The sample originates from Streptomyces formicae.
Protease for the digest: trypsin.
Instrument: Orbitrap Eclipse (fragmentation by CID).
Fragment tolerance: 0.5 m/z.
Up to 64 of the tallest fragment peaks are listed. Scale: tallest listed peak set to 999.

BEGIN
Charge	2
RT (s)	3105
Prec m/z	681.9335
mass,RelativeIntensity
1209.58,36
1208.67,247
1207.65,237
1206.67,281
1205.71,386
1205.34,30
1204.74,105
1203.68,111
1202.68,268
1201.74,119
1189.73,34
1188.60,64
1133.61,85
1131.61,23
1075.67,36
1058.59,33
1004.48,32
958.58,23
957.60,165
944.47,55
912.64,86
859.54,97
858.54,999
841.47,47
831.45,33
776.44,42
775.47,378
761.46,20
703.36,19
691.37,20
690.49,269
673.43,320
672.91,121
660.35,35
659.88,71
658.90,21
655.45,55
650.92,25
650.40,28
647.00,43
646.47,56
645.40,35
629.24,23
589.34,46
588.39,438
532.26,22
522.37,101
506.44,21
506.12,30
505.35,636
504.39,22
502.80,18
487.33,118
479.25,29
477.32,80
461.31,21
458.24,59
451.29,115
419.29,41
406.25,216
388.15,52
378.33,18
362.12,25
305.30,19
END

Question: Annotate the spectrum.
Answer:
m/z 451.29: y1+ +K(+304.21)
m/z 522.37: y2+ +A
m/z 690.49: y4+ +PA
m/z 761.46: y5+ +A
m/z 858.54: y6+ +P
m/z 957.60: y7+ +V
m/z 406.25: b1+ +(+304.21)-T
m/z 505.35: b2+ +V
m/z 912.64: b7+
m/z 504.39: y2-H2O+
m/z 487.33: b2-H2O+
m/z 655.45: b4-H2O+
m/z 378.33: a1+
m/z 477.32: a2+
m/z 645.40: a4+
m/z 672.91: precursor-H2O++
m/z 691.37: y4+ M+1
m/z 859.54: y6+ M+1
m/z 958.58: y7+ M+1

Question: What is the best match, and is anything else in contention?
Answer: {"(+304.21)-TVPAPAAK(+304.21)": "very strong, 99%"}